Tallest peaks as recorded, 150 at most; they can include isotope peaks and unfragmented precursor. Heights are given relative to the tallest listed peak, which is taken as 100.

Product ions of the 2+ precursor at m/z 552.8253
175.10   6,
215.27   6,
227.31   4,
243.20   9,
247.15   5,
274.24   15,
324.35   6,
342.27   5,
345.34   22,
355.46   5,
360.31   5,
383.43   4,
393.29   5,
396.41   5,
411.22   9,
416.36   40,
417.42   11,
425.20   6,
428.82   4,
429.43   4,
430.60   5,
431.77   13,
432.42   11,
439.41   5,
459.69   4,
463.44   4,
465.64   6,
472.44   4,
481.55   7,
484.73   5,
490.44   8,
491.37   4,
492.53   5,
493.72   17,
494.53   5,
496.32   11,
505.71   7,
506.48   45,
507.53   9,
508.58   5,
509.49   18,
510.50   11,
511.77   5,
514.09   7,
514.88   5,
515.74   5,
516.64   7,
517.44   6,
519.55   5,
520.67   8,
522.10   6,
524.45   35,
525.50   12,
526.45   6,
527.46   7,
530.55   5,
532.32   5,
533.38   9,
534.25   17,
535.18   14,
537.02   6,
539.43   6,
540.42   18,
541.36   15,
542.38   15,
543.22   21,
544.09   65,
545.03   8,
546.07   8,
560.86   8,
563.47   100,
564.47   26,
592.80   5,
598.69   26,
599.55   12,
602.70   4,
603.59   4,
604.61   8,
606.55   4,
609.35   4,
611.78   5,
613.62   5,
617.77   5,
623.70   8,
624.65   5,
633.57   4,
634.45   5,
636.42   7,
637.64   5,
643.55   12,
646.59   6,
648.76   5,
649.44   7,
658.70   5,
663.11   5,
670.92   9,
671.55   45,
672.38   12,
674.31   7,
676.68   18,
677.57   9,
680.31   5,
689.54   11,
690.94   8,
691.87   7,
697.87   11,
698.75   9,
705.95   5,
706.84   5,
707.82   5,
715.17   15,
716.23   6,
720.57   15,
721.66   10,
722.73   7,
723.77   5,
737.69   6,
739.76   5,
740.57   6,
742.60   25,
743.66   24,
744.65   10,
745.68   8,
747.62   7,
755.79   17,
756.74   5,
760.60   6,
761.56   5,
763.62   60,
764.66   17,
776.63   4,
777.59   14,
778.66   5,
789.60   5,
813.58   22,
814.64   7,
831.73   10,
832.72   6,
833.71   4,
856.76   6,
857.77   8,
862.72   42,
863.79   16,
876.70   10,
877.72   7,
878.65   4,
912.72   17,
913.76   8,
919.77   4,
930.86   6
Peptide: EIVSLFAAVR, near certain
Chemical formula: C51H85N13O14
Calculated mass: 1103.6339 Da
Precursor error: +1.9 ppm
Matched intensity: 42%
Backbone bonds with an ion: 7 of 9
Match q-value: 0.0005
Fragment matches:
y2: 274.24
y3: 345.34
y4: 416.36
y5: 563.47
y6: 676.68
y7: 763.62
y8: 862.72
b2: 243.20
b3: 342.27
b4: 429.43
b6: 689.54
b7: 760.60
b8: 831.73
b3-H2O: 324.35
b5-H2O: 524.45
b6-H2O: 671.55
b7-H2O: 742.60
b8-H2O: 813.58
b9-H2O: 912.72
a2: 215.27
precursor-H2O^2: 544.09
y4 isotope: 417.42
b5-H2O isotope: 525.50
y5 isotope: 564.47
b6-H2O isotope: 672.38
y6 isotope: 677.57
y7 isotope: 764.66
b8-H2O isotope: 814.64
b8 isotope: 832.72
y8 isotope: 863.79
b9-H2O isotope: 913.76

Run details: Material from Selaginella moellendorffii was analysed. Conditions of this sample: run type: fraction series; material: green tissue; extract: native protein extract, size exclusion chromatography; fraction: SEC fraction 23. The peptides result from digestion with trypsin. The experiment used Orbitrap Fusion Lumos as its mass spectrometer. Fragment tolerance: 0.5 m/z.